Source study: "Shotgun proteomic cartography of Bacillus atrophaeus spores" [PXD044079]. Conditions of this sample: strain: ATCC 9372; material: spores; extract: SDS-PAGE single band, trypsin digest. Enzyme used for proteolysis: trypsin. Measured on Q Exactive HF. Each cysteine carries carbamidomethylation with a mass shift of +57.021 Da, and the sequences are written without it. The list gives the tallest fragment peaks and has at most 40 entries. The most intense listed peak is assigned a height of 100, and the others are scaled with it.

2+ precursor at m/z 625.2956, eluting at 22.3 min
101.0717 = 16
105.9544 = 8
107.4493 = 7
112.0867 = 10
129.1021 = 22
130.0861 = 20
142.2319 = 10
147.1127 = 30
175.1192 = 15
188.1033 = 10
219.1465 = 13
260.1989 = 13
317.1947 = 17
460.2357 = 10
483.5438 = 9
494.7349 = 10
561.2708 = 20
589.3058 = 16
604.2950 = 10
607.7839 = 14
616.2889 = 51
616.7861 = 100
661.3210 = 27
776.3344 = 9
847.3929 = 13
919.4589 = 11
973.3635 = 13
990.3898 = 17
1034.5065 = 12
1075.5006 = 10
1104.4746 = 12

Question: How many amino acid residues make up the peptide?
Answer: It contains 10 residues.

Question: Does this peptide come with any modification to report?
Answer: Nope.

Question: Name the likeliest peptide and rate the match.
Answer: QSDMDREQLK
Conf.: confident

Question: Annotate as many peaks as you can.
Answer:
- 101.0717: a1
- 112.0867: Imm-R-NH3
- 129.1021: y1-H2O
- 130.0861: y1-NH3
- 147.1127: y1
- 188.1033: a2
- 260.1989: y2
- 460.2357: y7++
- 561.2708: y9++
- 616.2889: precursor-H2O++
- 616.7861: precursor-NH3++
- 919.4589: y7
- 973.3635: b8-NH3
- 990.3898: b8
- 1034.5065: y8
Further peaks fit a co-eluting peptide: VFRADSQEAAR, 2+, precursor 625.32. Ions: y1 175.1192, y3 317.1947, b5 589.3058, y6 661.3210, y8 847.3929